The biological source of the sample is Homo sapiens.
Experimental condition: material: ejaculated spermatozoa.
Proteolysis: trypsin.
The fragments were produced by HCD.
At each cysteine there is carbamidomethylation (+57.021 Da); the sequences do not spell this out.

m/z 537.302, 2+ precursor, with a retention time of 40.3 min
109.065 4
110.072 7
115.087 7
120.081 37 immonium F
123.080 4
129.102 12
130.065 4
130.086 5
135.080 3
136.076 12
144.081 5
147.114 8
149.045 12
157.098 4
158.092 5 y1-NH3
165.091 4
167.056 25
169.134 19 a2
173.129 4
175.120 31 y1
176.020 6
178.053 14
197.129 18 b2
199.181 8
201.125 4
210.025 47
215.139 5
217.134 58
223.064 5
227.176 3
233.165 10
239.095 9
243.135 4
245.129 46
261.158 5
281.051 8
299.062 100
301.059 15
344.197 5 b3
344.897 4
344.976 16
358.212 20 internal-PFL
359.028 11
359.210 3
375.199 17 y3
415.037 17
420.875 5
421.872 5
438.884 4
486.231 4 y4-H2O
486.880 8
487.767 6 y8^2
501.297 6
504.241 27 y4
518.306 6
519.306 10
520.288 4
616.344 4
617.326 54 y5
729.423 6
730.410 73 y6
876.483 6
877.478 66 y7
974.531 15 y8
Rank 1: VPFLLEAQ(deam)R
Reliability: firm
Chemical formula: C50H80N12O14
Theoretical neutral mass: 1072.5917 Da
Share of listed intensity explained: 41%
Organism: Homo sapiens
Stretches of unproven order: A7-Q8